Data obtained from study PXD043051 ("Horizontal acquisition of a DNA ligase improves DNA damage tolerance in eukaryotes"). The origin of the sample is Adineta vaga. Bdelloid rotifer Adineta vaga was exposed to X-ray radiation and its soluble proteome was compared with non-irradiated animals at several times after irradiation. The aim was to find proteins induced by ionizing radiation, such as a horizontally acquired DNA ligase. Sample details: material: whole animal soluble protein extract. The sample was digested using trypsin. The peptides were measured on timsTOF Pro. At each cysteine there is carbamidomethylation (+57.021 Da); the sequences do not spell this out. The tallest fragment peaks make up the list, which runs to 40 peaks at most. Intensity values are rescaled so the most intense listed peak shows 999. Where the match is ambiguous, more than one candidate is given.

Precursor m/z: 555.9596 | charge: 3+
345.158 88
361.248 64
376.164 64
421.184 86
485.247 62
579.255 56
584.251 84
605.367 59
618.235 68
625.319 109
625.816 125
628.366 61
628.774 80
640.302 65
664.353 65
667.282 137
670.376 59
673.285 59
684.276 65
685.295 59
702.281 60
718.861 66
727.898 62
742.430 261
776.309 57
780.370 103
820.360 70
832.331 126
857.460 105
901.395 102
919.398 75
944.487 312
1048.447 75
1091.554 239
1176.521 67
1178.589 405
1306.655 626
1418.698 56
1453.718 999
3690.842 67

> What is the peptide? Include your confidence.
LVFGASFADHM(ox)LTIK [probable]

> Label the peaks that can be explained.
y_3 +TIK 361.248; y_8 944.487; y_9 +F 1091.554; y_10 +S 1178.589; y_11^2 +A 625.319; y_12 +G 1306.655; y_13 +F 1453.718; y_13^3 485.247; y_13-NH3^2 718.861; y_11^2 iso1 625.816